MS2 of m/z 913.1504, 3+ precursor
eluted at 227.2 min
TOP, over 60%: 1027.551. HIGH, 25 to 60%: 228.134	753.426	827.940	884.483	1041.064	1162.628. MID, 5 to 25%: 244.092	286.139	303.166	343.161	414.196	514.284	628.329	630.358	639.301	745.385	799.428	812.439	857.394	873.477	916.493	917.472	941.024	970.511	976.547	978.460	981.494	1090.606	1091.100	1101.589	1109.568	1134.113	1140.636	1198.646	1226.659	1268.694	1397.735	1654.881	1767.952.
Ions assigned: 228.134 = internal-VQ; 286.139 = b3; 343.161 = internal-DVQ; 414.196 = b4; 514.284 = y8^2; 630.358 = y5; 639.301 = b7-18; 745.385 = y6; 799.428 = y13^2; 827.940 = y14^2; 857.394 = b9; 884.483 = y15^2; 941.024 = y16^2; 976.547 = y17^2; 1027.551 = y8; 1041.064 = y18^2; 1090.606 = y19^2; 1091.100 = y19^2 M+1; 1134.113 = y20^2; 1140.636 = y9; 1162.628 = y21^2; 1226.659 = y22^2; 1268.694 = y10; 1397.735 = y11; 1654.881 = y14; 1767.952 = y15
Rank 1: ADVQGSVEAILGSLEQLPK[Carbamidomethyl]DEVQVR, 60%
Observed mass: 2736.429 Da

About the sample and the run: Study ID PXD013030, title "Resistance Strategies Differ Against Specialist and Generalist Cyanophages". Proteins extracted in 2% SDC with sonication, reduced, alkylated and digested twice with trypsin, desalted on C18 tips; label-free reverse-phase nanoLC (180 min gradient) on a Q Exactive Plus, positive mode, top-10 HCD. Protease used: trypsin. Fragmentation = HCD.